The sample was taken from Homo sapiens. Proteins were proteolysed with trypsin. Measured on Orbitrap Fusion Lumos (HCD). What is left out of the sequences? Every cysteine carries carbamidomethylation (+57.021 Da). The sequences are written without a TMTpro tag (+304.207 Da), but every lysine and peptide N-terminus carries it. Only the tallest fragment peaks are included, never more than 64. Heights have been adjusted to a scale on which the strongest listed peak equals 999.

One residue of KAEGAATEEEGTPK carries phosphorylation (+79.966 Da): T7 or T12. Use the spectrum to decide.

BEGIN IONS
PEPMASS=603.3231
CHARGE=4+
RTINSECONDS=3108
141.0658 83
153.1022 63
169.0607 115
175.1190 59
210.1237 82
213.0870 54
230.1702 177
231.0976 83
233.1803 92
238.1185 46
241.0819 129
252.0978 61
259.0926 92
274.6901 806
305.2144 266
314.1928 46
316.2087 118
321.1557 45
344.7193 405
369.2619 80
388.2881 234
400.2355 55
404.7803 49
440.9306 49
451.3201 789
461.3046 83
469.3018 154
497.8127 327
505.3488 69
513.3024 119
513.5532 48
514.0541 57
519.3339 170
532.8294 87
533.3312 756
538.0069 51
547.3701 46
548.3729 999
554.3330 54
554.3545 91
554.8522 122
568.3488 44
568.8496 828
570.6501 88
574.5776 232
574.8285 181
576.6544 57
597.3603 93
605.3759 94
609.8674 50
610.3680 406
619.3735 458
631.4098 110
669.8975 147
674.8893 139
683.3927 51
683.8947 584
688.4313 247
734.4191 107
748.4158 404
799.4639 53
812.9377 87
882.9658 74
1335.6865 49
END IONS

The observation of b7^2+ at 619.3735, b8^2+ at 683.8947 and b9^2+ at 748.4158 is consistent with T12 and inconsistent with T7. Answer: T12 (KAEGAATEEEGT[Phospho]PK).

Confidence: 0.99
Ion assignments: {"y1": 451.3201, "y2": 548.3729, "y2^2+": 274.6901, "b1^2+": 369.2619, "b2^2+": 404.7803, "b3^2+": 469.3018, "b4^2+": 497.8127, "b5^2+": 533.3312, "b6^2+": 568.8496, "b7^2+": 619.3735, "b8^2+": 683.8947, "b9^2+": 748.4158, "b10^2+": 812.9377, "y3-H3PO4": 631.4098, "y3-H3PO4^2+": 316.2087, "y4-H3PO4": 688.4313, "y4-H3PO4^2+": 344.7193, "b7-H2O^2+": 610.3680, "b8-H2O^2+": 674.8893, "b12-H3PO4^2+": 882.9658, "int(TE-H2O)": 213.0870, "int(TE)": 231.0976, "int(EE-H2O)": 241.0819, "int(EE)": 259.0926, "intact tag": 305.2144}